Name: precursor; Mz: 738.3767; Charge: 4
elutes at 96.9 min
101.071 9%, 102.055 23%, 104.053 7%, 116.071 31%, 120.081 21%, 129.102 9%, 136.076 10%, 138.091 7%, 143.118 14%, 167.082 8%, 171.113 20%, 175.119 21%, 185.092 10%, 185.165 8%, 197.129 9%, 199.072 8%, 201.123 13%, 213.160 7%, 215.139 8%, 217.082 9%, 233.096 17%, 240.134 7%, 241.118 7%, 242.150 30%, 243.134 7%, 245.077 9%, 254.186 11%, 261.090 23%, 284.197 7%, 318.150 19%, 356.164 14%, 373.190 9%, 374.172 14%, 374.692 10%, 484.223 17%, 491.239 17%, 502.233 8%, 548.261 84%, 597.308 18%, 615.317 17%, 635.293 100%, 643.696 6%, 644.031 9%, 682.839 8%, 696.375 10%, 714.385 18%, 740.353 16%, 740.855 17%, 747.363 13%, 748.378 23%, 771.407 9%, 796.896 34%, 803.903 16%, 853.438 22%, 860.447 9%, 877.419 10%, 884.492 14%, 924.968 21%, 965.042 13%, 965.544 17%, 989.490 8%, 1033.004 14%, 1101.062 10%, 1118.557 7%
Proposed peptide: EMLQLVGLSEELLDRSP[Oxidation]FELSGGQMR (0.90)
Mods: oxidation on P17
Monoisotopic mass: 2949.4576 Da
Bond coverage: 13 of 25
From protein: Energy-coupling factor transporter ATP-binding protein EcfA2 (ecfAB, P70970)
Residues whose order the peaks leave open: E1-M2, S9-F18, G23-M25
Assigned peaks: y6 635.293; y5 548.261; internal-LQ 242.150; b2 261.090; y7 748.378; a1 102.055; imm(F) 120.081; y1 175.119; internal-GL 171.113; y6^2+ 318.150; b5-H2O 597.308; b6 714.385; y4 491.239; a2 233.096; b5 615.317; b4-H2O 484.223; internal-GL-CO 143.118; b8 884.492; b3-H2O 356.164; b3 374.172; internal-LS 201.123; b6-H2O 696.375; y8 877.419; y7^2+ 374.692; internal-MLQ 373.190; b7 771.407; imm(Q) 101.071; internal-SE 217.082; internal-EL-CO 215.139; b4 502.233; internal-LV-CO 185.165; internal-SE-H2O 199.072; internal-LV 213.160; imm(M) 104.053; internal-EL 243.134

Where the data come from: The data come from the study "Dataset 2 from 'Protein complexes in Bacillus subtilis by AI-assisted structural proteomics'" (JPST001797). Origin (species): Bacillus subtilis subsp. subtilis str. 168. Whole-cell crosslinking mass spectrometry maps protein-protein interactions in Bacillus subtilis. Cells were crosslinked in suspension with the cleavable crosslinker DSSO, lysed, and this dataset covers the cell debris (insoluble) proteome, digested, enriched and fractionated by strong cation exchange and peptide size exclusion chromatography. Interactions were used to validate AlphaFold-Multimer structural models. Recorded for this sample: strain: 168; material: cell debris (insoluble fraction); treatment: in-cell crosslinking with DSSO; fraction: SCX 2, SEC 6. Peptides were produced with trypsin as the protease. Which instrument? Q Exactive HF.